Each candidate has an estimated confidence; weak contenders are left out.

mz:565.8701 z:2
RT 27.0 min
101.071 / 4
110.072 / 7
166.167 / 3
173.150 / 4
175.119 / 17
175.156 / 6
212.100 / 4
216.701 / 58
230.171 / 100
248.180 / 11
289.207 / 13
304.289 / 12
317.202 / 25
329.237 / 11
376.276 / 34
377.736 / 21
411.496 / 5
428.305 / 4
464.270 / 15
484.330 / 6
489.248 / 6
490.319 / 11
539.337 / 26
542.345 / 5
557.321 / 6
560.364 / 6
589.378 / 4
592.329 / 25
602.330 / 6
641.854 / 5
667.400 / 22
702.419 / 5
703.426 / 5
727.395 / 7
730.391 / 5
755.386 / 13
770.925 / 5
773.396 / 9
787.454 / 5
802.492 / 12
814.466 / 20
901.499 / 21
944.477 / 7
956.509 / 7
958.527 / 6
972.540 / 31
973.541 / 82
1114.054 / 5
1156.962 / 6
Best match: [+229.1629]-VVNVGGK[+229.1629]
ID confidence: probable
Modified residues: a TMT 6/10/11-plex tag on the N-terminus and a TMT 6/10/11-plex tag on K7
Matched intensity: 25%
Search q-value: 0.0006
Protein match: Ras-related protein Rab-4B (Rab4b, P51146)
Stretches of unproven order: none
Peaks accounted for: 230.171 [tag ion]; 376.276 [y1]; 802.492 [y6]; 329.237 [b1]; 490.319 [y3]; 703.426 [y5]; 542.345 [b3]; 589.378 [y4]; 428.305 [b2]

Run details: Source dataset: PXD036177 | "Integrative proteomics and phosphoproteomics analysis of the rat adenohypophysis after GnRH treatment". The sample was taken from Rattus norvegicus. Sample conditions: material: adenohypophysis; multiplexed conditions: negative control and GnRH (gonadorelin) treated. Digestion: trypsin. Run on Q Exactive HF, fragmented with HCD.